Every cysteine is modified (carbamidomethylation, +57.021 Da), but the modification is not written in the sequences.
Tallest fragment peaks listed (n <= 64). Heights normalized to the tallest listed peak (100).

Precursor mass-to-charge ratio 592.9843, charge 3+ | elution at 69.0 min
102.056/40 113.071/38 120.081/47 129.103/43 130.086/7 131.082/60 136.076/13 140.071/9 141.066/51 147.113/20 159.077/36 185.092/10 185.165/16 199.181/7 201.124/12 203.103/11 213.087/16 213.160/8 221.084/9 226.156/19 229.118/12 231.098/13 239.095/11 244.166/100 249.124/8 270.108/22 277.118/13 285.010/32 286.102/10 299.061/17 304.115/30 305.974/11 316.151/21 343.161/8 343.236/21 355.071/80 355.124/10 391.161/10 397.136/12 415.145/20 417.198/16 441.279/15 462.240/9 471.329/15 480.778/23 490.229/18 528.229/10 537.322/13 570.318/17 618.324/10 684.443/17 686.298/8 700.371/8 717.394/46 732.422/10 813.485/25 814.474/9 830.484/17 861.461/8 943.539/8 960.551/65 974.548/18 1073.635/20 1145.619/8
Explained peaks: [(147.11, "y1 +K"), (244.17, "y2 +P"), (343.24, "y3 +V"), (471.33, "y4 +K"), (684.44, "y6 +NV"), (813.49, "y7 +E"), (960.55, "y8 +F"), (480.78, "y8^2"), (1073.64, "y9 +I"), (537.32, "y9^2"), (159.08, "b2 +GT"), (129.10, "y1-18"), (130.09, "y1-17"), (226.16, "y2-18"), (141.07, "b2-18"), (270.11, "b3-18"), (686.30, "b7-18"), (131.08, "a2"), (201.12, "int(DL-28)"), (203.10, "int(TE-28)"), (213.09, "int(TE-18)"), (229.12, "int(DL)"), (231.10, "int(TE)"), (249.12, "int(FE-28)"), (277.12, "int(FE)"), (286.10, "int(TSD-18)"), (304.12, "int(TSD)"), (316.15, "int(SDL)"), (343.16, "int(ENV)"), (391.16, "int(FEN)"), (417.20, "int(TSDL)"), (441.28, "int(NVKV)"), (490.23, "int(FENV)"), (102.06, "Imm-E"), (120.08, "Imm-F")]
Assignment: GTETSDLIFENVKVPK
Certainty: 0.99
Calculated monoisotopic mass: 1775.9305 Da | Explained intensity: 64% | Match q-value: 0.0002 | Stretches of unproven order: G1-T2, E3-L7, N11-V12

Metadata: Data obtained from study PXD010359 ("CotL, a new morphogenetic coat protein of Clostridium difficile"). The sample analysed here came from Clostridioides difficile 630. Conditions of this sample: strain: 630; material: spores; extract: total spore proteins, urea 8 M. Proteins were subjected to digestion with trypsin. Spectra from Q Exactive HF, fragmentation method HCD.